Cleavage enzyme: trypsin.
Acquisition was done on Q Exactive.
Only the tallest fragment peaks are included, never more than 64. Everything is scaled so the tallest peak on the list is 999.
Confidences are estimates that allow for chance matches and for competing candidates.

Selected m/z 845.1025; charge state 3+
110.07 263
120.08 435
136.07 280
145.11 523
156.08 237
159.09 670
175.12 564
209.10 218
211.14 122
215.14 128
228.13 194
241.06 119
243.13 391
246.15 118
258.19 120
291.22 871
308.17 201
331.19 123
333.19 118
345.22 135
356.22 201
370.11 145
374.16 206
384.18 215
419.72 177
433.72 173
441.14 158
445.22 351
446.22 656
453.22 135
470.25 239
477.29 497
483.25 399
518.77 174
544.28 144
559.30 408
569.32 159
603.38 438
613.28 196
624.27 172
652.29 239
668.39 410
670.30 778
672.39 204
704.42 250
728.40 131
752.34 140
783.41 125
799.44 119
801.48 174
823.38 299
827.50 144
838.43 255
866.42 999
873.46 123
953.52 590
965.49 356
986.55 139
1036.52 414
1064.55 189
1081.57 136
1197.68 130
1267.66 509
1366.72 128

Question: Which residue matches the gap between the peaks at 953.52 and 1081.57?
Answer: Spacing 128.05 -> glutamine (Q), residue mass 128.06.

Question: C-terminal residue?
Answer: Residue: arginine (R).

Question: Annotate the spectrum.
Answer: y1 +R 175.12; y3 +AS 333.19; y4 +H 470.25; y5 +V 569.32; y6 +V 668.39; y7 +D 783.41; y9 +GL 953.52; y10 +Q 1081.57; y11 +W 1267.66; y12 +V 1366.72; b1 +[iTRAQ4plex]-Y 308.17; b4 +MSS 613.28; b5 +G 670.30; b7 +PV 866.42; b8 +V 965.49; b9 +A 1036.52; y4-NH3 453.22; y10-NH3 1064.55; b5-H2O 652.29; a7 838.43; HA internal 209.10; imm H 110.07; imm Y 136.07; imm W 159.09; cleaved tag 145.11

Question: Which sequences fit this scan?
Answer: [iTRAQ4plex]-YMSSGPVVAMVWQGLDVVHASR (prob. 90%)

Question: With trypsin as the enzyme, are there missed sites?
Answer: It has none.

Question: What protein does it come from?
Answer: Nucleoside diphosphate kinase 3 (Nme3, Q9WV85), residues 84 to 105.

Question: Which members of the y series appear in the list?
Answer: y1, y3, y4, y5, y6, y7, y9, y10, y11 and y12.

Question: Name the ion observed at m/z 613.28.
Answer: m/z 613.28 is identified as b4, representing the first 4 residues (YMSS), charge 1+.